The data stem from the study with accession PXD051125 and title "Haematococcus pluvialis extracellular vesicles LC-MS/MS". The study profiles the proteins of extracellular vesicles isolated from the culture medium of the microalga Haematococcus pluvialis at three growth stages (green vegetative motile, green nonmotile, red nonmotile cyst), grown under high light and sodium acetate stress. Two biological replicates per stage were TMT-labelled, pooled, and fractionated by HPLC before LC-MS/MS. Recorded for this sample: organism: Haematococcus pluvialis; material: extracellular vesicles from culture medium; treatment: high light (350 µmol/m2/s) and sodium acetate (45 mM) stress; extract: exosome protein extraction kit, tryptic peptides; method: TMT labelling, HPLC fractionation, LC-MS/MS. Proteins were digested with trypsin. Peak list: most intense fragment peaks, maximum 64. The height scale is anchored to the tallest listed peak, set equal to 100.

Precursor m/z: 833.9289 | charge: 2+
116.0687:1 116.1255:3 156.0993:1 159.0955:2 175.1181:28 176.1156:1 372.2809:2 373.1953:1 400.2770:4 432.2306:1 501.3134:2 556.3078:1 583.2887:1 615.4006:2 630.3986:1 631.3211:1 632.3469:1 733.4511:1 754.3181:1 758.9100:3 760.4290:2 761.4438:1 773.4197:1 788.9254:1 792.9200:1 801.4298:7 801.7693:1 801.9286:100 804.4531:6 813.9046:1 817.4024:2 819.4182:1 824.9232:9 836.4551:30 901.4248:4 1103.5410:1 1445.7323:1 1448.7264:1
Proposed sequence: (tmt)-GITGTTM(ox)EELVDR (prob. 90%)
Modifications: a TMT 6/10/11-plex tag on the N-terminus and oxidation on M7
Molecular formula: C66[13C]4H120N17[15N]O26S
Calculated monoisotopic mass: 1665.8446 Da
Precursor error: -0.8 ppm
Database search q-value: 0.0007
Interpreted peaks: y1 (175.1181); a2 (372.2809); b2 (400.2770); b3 (501.3134); b6 (760.4290); prec-CH4SO^2+ (801.9286); prec-H2O^2+ (824.9232)